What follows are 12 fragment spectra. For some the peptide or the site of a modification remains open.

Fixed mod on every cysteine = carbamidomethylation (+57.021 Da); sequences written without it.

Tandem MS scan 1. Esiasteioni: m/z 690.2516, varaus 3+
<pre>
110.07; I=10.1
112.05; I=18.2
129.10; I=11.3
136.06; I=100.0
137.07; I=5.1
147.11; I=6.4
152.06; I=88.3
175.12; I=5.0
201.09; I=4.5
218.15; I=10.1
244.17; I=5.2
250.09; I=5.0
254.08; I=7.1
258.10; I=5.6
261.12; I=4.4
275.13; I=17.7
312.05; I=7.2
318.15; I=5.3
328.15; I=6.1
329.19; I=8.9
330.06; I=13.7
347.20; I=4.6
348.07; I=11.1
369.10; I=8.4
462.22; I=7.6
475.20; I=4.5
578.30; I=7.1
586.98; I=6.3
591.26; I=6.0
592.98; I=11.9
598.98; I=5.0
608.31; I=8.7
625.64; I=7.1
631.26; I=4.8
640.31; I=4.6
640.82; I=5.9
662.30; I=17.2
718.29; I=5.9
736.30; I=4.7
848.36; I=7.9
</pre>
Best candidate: HHAESSSSS(ph)DDGEAEDEAK picked at isotope +1 [0.40]; HHAESSSS(ph)SDDGEAEDEAK picked at isotope +1 [0.40]; HHAES(ph)SSSSDDGEAEDEAK picked at isotope +1 [0.05]; HHAESS(ph)SSSDDGEAEDEAK picked at isotope +1 [0.05]
Protein's organism: Neurospora crassa
Fragment assignments, assuming the first: [(110.07, "immonium H"), (129.10, "y1-H2O"), (147.11, "y1"), (218.15, "y2"), (275.13, "b2"), (328.15, "b3-H2O"), (347.20, "y3"), (462.22, "y4"), (475.20, "b4"), (591.26, "y5"), (631.26, "b6-H2O"), (662.30, "y6"), (718.29, "b7-H2O"), (736.30, "b7"), (848.36, "y8")]

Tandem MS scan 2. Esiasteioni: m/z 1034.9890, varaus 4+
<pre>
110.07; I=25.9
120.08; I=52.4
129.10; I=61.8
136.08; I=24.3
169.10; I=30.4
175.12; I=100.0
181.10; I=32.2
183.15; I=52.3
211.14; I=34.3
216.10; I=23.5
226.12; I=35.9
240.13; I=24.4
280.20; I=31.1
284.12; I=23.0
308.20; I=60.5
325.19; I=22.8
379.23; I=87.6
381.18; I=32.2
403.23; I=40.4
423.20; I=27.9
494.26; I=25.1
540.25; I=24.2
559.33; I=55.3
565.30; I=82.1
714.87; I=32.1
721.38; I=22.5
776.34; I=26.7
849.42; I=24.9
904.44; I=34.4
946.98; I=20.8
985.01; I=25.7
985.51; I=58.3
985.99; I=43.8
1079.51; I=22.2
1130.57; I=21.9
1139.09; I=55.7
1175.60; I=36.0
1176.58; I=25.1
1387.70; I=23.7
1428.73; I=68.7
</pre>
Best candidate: ADPPIAPT(ph)PQNT(ph)PLNTAPISSHAQQPGVASIKEEDLDR picked at isotope +1 [0.40]; ADPPIAPT(ph)PQNT(ph)PLN(deam)TAPISSHAQQPGVASIKEEDLDR [0.25]; ADPPIAPTPQNT(ph)PLNT(ph)APISSHAQQPGVASIKEEDLDR picked at isotope +1 [0.10]; ADPPIAPT(ph)PQNTPLNT(ph)APISSHAQQPGVASIKEEDLDR picked at isotope +1 [0.05]
Fragment assignments, assuming the first: [(110.07, "immonium H"), (169.10, "int AP"), (175.12, "y1"), (183.15, "int PI-CO"), (211.14, "int PI"), (216.10, "int NT"), (226.12, "int PQ"), (284.12, "b3"), (308.20, "int PPI"), (325.19, "int PLN"), (379.23, "int PPIA"), (381.18, "b4"), (403.23, "y3"), (494.26, "b5"), (565.30, "b6"), (714.87, "y13++"), (776.34, "y6"), (904.44, "y7"), (946.98, "y17++"), (1130.57, "y21-NH3++"), (1139.09, "y21++"), (1175.60, "y10"), (1428.73, "y13")]

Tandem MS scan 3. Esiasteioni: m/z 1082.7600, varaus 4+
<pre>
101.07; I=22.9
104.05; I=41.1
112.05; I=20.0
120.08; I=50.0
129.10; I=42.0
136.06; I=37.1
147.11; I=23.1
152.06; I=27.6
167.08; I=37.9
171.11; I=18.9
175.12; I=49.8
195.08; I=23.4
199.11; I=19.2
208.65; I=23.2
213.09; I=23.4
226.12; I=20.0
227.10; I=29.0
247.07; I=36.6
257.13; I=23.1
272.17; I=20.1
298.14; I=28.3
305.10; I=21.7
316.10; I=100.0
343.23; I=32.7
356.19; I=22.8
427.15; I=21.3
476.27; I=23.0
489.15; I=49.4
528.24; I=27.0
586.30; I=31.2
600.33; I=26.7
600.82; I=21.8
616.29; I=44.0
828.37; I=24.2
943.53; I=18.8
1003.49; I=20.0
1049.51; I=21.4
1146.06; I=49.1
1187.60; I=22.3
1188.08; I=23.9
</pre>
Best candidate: QPSASTSTAQANTSTTHPSSSSSHRPTVSSSSGHSHSFSRSGK [0.35]
Fragment assignments: [(101.07, "a1"), (120.08, "immonium F"), (129.10, "y1-H2O"), (147.11, "y1"), (226.12, "b2")]

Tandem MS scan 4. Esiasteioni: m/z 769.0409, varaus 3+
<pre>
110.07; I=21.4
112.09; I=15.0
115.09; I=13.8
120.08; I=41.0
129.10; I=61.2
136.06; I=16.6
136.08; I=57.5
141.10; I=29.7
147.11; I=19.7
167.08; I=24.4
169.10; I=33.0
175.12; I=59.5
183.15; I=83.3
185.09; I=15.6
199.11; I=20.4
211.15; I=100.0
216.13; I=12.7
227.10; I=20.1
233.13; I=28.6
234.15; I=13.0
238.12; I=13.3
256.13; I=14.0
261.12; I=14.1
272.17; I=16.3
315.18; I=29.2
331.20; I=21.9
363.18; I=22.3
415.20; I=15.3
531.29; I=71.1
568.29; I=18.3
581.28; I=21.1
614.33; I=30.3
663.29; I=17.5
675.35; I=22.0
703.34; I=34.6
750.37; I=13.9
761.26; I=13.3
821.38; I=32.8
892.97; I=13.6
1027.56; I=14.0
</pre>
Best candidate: IPLPASFGSKT(ph)PTSKT(ph)PTASR picked at isotope +1 [0.50]; IPLPASFGS(ph)KTPTSKT(ph)PTASR picked at isotope +1 [0.05]; IPLPAS(ph)FGSKTPTSKT(ph)PTASR picked at isotope +1 [0.05]
Fragment assignments, assuming the first: [(112.09, "immonium R-NH3"), (120.08, "immonium F"), (175.12, "y1"), (183.15, "a2"), (211.15, "b2"), (238.12, "int PAS-H2O"), (256.13, "int PAS"), (315.18, "y3-H2O"), (531.29, "y5"), (581.28, "b11-H2O++"), (614.33, "y6-H3PO4"), (1027.56, "y10-H3PO4")]

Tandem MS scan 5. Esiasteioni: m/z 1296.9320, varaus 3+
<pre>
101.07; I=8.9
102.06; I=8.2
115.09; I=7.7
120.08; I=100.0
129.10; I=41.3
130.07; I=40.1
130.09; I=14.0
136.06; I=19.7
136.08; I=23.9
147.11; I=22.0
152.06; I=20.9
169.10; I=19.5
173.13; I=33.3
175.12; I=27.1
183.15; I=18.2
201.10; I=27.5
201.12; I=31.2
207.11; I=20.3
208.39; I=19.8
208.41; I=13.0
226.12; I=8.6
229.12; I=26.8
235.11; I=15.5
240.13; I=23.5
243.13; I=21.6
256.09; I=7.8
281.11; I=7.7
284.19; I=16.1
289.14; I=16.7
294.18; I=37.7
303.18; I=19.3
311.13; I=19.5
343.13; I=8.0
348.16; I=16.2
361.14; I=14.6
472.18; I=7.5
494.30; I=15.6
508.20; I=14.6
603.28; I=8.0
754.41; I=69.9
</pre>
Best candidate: FSGTDLEYSDDELGEDGVLLES(ph)PLDKLDPYSIFK picked at isotope +2 [0.50]; FSGTDLEYS(ph)DDELGEDGVLLESPLDKLDPYSIFK picked at isotope +2 [0.05]
Fragment assignments, assuming the first: [(102.06, "immonium E"), (120.08, "immonium F"), (129.10, "y1-H2O"), (130.09, "y1-NH3"), (136.08, "immonium Y"), (147.11, "y1"), (207.11, "a2"), (235.11, "b2"), (294.18, "y2"), (348.16, "int PYS"), (361.14, "int SGTD"), (494.30, "y4"), (508.20, "b5"), (603.28, "b6-H2O"), (754.41, "y6")]

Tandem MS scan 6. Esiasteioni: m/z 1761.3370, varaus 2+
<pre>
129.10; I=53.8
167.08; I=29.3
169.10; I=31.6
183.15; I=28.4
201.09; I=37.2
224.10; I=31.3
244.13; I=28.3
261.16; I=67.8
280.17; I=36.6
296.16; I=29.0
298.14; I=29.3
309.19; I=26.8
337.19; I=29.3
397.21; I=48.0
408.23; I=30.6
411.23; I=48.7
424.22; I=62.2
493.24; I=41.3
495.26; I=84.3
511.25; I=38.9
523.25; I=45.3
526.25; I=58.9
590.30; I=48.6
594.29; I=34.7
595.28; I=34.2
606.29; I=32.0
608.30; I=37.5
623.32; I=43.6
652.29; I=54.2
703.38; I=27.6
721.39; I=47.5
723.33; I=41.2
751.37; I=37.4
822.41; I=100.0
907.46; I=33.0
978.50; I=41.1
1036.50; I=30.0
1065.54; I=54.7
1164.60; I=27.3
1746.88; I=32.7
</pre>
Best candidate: EAIAGS(ph)PLGEEPAIESAAPEAVADVSGVAQQAYNK picked at isotope +2 [0.80]; EAIAGSPLGEEPAIES(ph)AAPEAVADVSGVAQQAYNK picked at isotope +2 [0.10]
Protein's organism: Neurospora crassa
Fragment assignments, assuming the first: [(129.10, "y1-H2O"), (169.10, "int PA"), (201.09, "b2"), (244.13, "y2-NH3"), (261.16, "y2"), (296.16, "b3-H2O"), (298.14, "int EPA"), (397.21, "int PLGE"), (411.23, "int EPAI"), (424.22, "y3"), (495.26, "y4"), (511.25, "b6-H3PO4"), (526.25, "int PLGEE"), (606.29, "y5-NH3"), (608.30, "b7-H3PO4"), (623.32, "y5"), (721.39, "b8-H3PO4"), (751.37, "y6"), (822.41, "y7"), (907.46, "b10-H3PO4"), (978.50, "y9"), (1036.50, "b11-H3PO4"), (1065.54, "y10"), (1164.60, "y11"), (1746.88, "y17")]

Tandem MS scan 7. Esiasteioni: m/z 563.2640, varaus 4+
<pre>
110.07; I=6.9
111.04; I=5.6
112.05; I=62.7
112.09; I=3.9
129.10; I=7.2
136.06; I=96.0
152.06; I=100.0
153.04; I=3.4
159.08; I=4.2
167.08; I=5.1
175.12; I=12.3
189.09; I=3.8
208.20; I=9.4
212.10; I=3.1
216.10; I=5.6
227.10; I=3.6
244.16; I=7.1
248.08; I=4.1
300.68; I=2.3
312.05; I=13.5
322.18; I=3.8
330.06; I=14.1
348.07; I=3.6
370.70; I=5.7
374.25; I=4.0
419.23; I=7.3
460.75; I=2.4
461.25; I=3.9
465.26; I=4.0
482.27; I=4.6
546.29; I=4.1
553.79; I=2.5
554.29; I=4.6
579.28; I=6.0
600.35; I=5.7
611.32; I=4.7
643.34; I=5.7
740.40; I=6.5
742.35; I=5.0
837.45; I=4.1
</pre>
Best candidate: RPLDESSS(ph)PSRNDQPEAKR picked at isotope +1 [0.45]; RPLDES(ph)SSPSRNDQPEAKR picked at isotope +1 [0.15]; RPLDESS(ph)SPSRNDQPEAKR picked at isotope +1 [0.15]; RPLDESSSPS(ph)RNDQPEAKR picked at isotope +1 [0.05]
Protein's organism: Neurospora crassa
Fragment assignments, assuming the first: [(112.09, "immonium R-NH3"), (175.12, "y1"), (300.68, "y5++"), (374.25, "y3"), (482.27, "b4"), (600.35, "y5"), (611.32, "b5")]

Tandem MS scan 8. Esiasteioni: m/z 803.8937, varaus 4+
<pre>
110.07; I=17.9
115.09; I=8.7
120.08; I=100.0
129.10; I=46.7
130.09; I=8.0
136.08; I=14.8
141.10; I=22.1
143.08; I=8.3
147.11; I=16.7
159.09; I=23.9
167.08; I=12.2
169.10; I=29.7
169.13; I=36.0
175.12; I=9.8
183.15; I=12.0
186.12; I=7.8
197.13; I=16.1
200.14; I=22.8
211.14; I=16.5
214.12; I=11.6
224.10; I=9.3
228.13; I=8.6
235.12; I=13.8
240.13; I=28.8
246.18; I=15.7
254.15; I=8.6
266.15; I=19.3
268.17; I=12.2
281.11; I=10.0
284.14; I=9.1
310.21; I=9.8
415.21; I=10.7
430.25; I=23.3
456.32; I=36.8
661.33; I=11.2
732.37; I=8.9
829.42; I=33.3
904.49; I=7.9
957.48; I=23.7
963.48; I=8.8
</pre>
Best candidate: EKAAAAAHIGLPATSTWGTGS(ph)PVGAPASGSPWK picked at isotope +1 [0.35]; EKAAAAAHIGLPATS(ph)TWGTGSPVGAPASGSPWK picked at isotope +1 [0.10]; EKAAAAAHIGLPATST(ph)WGTGSPVGAPASGSPWK picked at isotope +1 [0.05]; EKAAAAAHIGLPAT(ph)STWGTGSPVGAPASGSPWK picked at isotope +1 [0.05]
Fragment assignments, assuming the first: [(110.07, "immonium H"), (129.10, "y1-H2O"), (130.09, "y1-NH3"), (147.11, "y1"), (159.09, "immonium W"), (214.12, "int AAA"), (228.13, "int VGA"), (240.13, "b2-H2O"), (254.15, "int PVG"), (268.17, "int GLP"), (415.21, "y8++"), (430.25, "y3"), (661.33, "y6"), (732.37, "y7"), (829.42, "y8"), (957.48, "y10")]

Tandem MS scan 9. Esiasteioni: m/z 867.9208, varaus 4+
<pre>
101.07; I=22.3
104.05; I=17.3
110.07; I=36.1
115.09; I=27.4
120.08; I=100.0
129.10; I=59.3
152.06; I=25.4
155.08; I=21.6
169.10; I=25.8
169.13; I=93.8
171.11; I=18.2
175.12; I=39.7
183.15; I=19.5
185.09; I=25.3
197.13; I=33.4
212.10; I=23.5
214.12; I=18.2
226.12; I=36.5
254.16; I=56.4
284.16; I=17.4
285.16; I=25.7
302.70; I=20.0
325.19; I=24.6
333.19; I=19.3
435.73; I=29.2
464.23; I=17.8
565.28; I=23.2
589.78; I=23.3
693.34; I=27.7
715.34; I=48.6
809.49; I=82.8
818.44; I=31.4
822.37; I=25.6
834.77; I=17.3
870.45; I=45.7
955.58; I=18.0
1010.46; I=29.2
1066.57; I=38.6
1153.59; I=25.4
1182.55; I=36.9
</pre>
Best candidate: KPIAITGQPVSGSLPRPPTSSGMSS(ph)MEQTMTGR picked at isotope +2 [0.35]; KPIAITGQPVSGSLPRPPTSSGMS(ph)SMEQTMTGR picked at isotope +2 [0.25]; KPIAITGQPVSGSLPRPPTSS(ph)GMSSMEQTMTGR picked at isotope +2 [0.10]; KPIAITGQPVSGSLPRPPTS(ph)SGMSSMEQTMTGR picked at isotope +2 [0.10]
Fragment assignments, assuming the first: [(101.07, "immonium Q"), (104.05, "immonium M"), (175.12, "y1"), (197.13, "b4-NH3++"), (284.16, "int PVS"), (325.19, "int QPV"), (333.19, "y3"), (464.23, "y4"), (565.28, "y5"), (693.34, "y6"), (809.49, "b8"), (822.37, "y7"), (1010.46, "y19-H3PO4++"), (1182.55, "y23-H3PO4++")]

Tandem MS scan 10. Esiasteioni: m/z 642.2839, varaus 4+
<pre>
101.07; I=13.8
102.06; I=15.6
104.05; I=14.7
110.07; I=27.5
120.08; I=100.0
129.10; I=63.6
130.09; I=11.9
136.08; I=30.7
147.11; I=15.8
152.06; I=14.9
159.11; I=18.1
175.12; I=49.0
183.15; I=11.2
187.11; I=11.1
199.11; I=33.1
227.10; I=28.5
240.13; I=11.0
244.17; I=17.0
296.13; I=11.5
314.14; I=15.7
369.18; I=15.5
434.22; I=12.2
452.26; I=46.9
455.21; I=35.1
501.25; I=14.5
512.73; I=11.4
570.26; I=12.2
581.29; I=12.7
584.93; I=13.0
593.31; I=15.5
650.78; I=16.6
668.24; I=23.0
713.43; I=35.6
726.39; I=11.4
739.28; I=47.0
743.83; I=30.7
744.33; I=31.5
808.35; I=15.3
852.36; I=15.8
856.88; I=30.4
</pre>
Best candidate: TRS(ph)DGAALPESVFEDGDENYRR picked at isotope +2 [0.60]; T(ph)RSDGAALPESVFEDGDENYRR picked at isotope +2 [0.30]
Protein's organism: Neurospora crassa
Fragment assignments, assuming the first: [(102.06, "immonium E"), (120.08, "immonium F"), (136.08, "immonium Y"), (159.11, "int SV-CO"), (175.12, "y1"), (187.11, "int SV"), (199.11, "int PE-CO"), (227.10, "int PE"), (296.13, "int PES-H2O"), (314.14, "int PES"), (369.18, "y5++"), (434.22, "int NYR"), (455.21, "y7++"), (512.73, "y8++"), (570.26, "b6-H3PO4"), (650.78, "y10++"), (668.24, "b6"), (739.28, "b7"), (743.83, "y12++"), (744.33, "y12++ isotope"), (808.35, "y13++"), (852.36, "b8"), (856.88, "y14++")]

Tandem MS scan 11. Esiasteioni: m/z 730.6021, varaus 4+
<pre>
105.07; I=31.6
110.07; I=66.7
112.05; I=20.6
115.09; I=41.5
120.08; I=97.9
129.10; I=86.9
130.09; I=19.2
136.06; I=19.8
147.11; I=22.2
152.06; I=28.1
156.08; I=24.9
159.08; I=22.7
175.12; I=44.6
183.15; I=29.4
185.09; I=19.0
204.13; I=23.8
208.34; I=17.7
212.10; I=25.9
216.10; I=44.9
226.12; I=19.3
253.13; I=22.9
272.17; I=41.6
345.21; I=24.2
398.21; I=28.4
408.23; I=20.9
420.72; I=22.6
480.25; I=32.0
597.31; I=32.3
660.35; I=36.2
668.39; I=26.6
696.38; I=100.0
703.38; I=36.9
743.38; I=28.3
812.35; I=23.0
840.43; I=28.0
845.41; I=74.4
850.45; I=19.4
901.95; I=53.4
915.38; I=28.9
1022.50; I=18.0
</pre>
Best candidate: KRENS(ph)VPGPSSSSAASASGGAIHGAVNGTGK picked at isotope +1 [0.50]
Fragment assignments: [(110.07, "immonium H"), (129.10, "y1-H2O"), (130.09, "y1-NH3"), (147.11, "y1"), (204.13, "y2"), (216.10, "int ASG"), (420.72, "y9++"), (597.31, "b5-H3PO4"), (696.38, "b6-H3PO4"), (703.38, "y8"), (840.43, "y9"), (850.45, "b8-H3PO4")]

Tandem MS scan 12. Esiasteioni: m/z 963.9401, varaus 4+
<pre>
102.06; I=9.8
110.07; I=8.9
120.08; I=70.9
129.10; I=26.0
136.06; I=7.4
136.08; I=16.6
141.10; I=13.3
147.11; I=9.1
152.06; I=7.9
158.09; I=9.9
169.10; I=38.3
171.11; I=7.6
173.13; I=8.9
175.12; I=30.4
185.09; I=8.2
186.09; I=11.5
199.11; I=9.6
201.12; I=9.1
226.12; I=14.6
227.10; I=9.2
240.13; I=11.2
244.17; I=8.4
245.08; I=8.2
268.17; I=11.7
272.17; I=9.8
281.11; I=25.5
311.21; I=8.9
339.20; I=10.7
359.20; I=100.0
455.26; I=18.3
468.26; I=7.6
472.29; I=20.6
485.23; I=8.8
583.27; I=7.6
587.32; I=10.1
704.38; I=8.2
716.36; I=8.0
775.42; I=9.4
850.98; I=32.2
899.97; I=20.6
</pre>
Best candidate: NAEGLPTTVDEVLAPAVPAGLEDGESDDEY(ph)EDIPSR picked at isotope +2 [0.25]; NAEGLPTTVDEVLAPAVPAGLEDGES(ph)DDEYEDIPSR picked at isotope +2 [0.15]; NAEGLPT(ph)TVDEVLAPAVPAGLEDGESDDEYEDIPSR picked at isotope +2 [0.10]; NAEGLPTT(ph)VDEVLAPAVPAGLEDGESDDEYEDIPSR picked at isotope +2 [0.10]
Fragment assignments, assuming the first: [(102.06, "immonium E"), (136.08, "immonium Y"), (158.09, "a2"), (175.12, "y1"), (186.09, "b2"), (226.12, "int PAG"), (240.13, "int APA"), (268.17, "int GLP"), (339.20, "int APAV"), (359.20, "y3"), (455.26, "y4-NH3"), (472.29, "y4"), (485.23, "b5"), (583.27, "int PAGLED"), (587.32, "y5"), (716.36, "y6")]

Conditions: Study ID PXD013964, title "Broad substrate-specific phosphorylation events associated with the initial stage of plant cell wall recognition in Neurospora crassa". Species: Neurospora crassa. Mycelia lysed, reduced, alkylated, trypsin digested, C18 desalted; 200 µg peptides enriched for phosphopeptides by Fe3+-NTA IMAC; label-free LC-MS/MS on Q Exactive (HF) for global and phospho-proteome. Enzyme used for proteolysis: trypsin.